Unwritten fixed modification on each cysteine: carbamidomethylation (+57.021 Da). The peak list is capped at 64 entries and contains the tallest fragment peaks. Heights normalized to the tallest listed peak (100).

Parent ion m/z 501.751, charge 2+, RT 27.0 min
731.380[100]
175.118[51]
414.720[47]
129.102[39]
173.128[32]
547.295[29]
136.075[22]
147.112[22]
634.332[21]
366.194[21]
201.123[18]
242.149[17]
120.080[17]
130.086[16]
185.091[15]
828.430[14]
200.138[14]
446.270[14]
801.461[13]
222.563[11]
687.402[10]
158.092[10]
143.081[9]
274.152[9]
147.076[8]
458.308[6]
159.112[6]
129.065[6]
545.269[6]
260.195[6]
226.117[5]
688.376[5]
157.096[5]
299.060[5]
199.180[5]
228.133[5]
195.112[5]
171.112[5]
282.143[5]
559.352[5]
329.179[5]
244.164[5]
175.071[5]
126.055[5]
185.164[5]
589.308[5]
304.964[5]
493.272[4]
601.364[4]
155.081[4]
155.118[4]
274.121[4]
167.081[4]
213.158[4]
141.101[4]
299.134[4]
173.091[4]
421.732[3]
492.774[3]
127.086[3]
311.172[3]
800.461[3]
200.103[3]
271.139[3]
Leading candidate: SSPPSPQFR
Conf.: 98%
Mods: none | Molecular formula: C44H67N13O14 | Monoisotopic mass: 1001.4930 Da | Matched intensity: 49% | Bonds covered: 5 of 8 | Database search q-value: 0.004 | Protein: Arginyl-tRNA--protein transferase 1 (Ate1, Q9Z2A5) | Neutral mass: 1001.487 Da | Order taken from the database: P6-F8
Assigned peaks: Imm-F at 120.080; a2 at 147.076; internal SP-CO at 157.096; y1-NH3 at 158.092; internal SP-H2O at 167.081; b2 at 175.071; y1 at 175.118; internal SP at 185.091; internal PP at 195.112; internal PQ at 226.117; y4^2+ at 274.152; internal SPP at 282.143; y6^2+ at 366.194; y7^2+ at 414.720; y4 at 547.295; y5 at 634.332; y6 at 731.380; y7 at 828.430

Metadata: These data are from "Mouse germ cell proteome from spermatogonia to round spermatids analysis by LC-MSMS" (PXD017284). The sample comes from Mus musculus. The sample: material: male germ cells; fraction: fraction 3. Enzyme: trypsin. Fragmentation by HCD; spectra measured on Q Exactive HF.